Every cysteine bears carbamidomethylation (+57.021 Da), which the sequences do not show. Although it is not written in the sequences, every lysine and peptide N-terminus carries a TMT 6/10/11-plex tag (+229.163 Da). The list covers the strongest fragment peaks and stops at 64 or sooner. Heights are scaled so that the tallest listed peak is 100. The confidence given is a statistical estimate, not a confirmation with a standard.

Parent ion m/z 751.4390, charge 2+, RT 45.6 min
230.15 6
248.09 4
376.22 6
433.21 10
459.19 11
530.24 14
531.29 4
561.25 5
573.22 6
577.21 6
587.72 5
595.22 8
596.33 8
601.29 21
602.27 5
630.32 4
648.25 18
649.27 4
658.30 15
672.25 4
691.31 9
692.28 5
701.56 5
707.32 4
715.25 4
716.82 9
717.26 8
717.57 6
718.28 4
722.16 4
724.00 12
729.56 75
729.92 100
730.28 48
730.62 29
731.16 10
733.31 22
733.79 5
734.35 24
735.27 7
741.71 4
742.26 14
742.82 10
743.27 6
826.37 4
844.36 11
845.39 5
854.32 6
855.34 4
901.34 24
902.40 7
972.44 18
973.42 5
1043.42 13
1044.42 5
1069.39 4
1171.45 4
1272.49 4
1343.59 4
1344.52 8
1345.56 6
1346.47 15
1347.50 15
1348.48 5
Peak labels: y1 = 376.22, y2 = 433.21, y3 = 561.25, y4 = 648.25, y6 = 844.36, y7 = 901.34, y8 = 972.44, y9 = 1043.42, y10 = 1171.45, b2 = 459.19, b3 = 530.24, b4 = 601.29, b5 = 658.30, b7 = 854.32, b9 = 1069.39, y5-NH3 = 730.28, a4 = 573.22, precursor-H2O++ = 742.26, b3 isotope = 531.29, b4 isotope = 602.27, y4 isotope = 649.27, y6 isotope = 845.39, b7 isotope = 855.34, y7 isotope = 902.40, y8 isotope = 973.42, y9 isotope = 1044.42
Match: TQAAGPVSQGK
Probability: 99%
Could also be: nothing close
Mods: only the fixed ones
Molecular formula: C59[13C]8H114N16[15N]2O20
Theoretical neutral mass: 1500.8666 Da
Error: -2.1 ppm
Residues the ladder does not order: P6-V7

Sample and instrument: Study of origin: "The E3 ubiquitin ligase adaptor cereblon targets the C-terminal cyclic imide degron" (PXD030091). The study covers Homo sapiens and Bos taurus. Sample details: strain: MM.1S; material: cells. The digest was prepared with trypsin. Peptides were fragmented with CID and the spectra were recorded on Orbitrap Fusion Lumos. Fragment m/z values are accurate only to about 0.5.